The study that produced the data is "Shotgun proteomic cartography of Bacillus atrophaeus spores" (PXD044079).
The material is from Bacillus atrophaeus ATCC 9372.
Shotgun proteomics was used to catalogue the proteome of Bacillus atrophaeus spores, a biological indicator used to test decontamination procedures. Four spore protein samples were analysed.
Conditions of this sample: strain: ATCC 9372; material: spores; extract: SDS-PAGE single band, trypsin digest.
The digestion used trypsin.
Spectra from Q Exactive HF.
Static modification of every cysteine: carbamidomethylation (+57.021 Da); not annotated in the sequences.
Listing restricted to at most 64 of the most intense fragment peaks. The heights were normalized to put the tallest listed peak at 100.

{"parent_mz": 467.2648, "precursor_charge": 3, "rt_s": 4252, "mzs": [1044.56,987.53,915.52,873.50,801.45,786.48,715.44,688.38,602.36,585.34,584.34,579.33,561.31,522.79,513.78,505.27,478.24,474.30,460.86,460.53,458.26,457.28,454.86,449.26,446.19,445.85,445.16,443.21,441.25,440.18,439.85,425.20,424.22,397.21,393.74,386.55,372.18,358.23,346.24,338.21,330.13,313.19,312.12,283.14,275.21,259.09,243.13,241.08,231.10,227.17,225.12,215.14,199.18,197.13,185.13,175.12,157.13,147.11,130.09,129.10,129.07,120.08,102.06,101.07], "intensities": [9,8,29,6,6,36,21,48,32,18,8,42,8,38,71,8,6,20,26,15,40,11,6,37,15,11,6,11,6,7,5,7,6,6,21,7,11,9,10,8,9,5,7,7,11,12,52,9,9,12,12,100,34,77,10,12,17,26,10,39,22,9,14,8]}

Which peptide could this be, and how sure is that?
* EILEEALQQAKK - 0.99

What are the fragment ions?
Imm-Q (101.07); a1 (102.06); y1-H2O (129.10); y1-NH3 (130.09); y1 (147.11); internal AL-CO (157.13); internal AL (185.13); internal IL-CO (199.18); a2 (215.14); b2-H2O (225.12); internal IL (227.17); internal EE-CO (231.10); internal EE-H2O (241.08); b2 (243.13); internal EE (259.09); y2 (275.21); internal EEA-H2O (312.12); internal ALQ (313.19); internal EEA (330.13); b3-H2O (338.21); y3 (346.24); y6²⁺ (358.23); internal LEE (372.18); y10³⁺ (386.55); y7²⁺ (393.74); internal LEEA (443.21); y8-H2O²⁺ (449.26); y4-NH3 (457.28); y8²⁺ (458.26); y4 (474.30); y9-H2O²⁺ (513.78); y9²⁺ (522.79); y10²⁺ (579.33); y5-NH3 (585.34); y5 (602.36); y6 (715.44); y7 (786.48); y8 (915.52); y9 (1044.56)